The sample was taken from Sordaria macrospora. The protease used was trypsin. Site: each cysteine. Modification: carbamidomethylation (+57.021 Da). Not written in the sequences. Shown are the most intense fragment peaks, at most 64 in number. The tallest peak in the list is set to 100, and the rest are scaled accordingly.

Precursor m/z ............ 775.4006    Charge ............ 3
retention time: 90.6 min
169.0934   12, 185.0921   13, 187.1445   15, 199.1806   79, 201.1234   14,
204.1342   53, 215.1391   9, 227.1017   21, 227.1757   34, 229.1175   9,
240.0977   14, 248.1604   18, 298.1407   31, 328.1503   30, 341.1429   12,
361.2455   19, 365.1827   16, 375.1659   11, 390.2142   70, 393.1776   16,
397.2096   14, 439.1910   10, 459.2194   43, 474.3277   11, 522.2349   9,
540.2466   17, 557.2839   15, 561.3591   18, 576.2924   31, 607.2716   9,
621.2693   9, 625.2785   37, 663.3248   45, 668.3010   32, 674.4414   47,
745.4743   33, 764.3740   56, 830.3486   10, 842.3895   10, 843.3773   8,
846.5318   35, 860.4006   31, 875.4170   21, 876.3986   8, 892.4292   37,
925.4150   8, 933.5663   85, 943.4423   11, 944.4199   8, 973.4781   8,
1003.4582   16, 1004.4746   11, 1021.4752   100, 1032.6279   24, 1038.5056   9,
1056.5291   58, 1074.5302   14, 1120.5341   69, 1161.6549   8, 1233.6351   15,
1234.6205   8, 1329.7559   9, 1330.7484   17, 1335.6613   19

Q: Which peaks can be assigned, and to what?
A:
- 933.57: y9
- 674.44: y6
- 625.28: internal-PETPAE
- 846.53: y8
- 745.47: y7
- 668.30: b6
- 298.14: internal-PAE
- 328.15: internal-PET
- 1032.63: y10
- 361.25: y3
- 561.36: y5
- 248.16: y2
- 540.25: b5
- 393.18: b4
- 365.18: a4
- 397.21: internal-PAEV
- 375.17: b4-H2O
- 474.33: y4
- 1329.76: y13
- 522.23: b5-H2O
- 1161.65: y11
- 876.40: b8-H2O

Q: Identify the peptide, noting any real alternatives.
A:
* SAAYFQPETPAEVSTALSIITK (probable, 90%)

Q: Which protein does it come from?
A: FAD-binding PCMH-type domain-containing protein (SMACR_08600, A0A8S8ZRG8), residues 86 to 107.

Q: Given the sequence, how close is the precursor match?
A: Expected m/z 775.4055; deviation -6.4 ppm.

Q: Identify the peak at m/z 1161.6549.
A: Identity of m/z 1161.6549: y11 - the last 11 residues (EVSTALSIITK), charge 1+.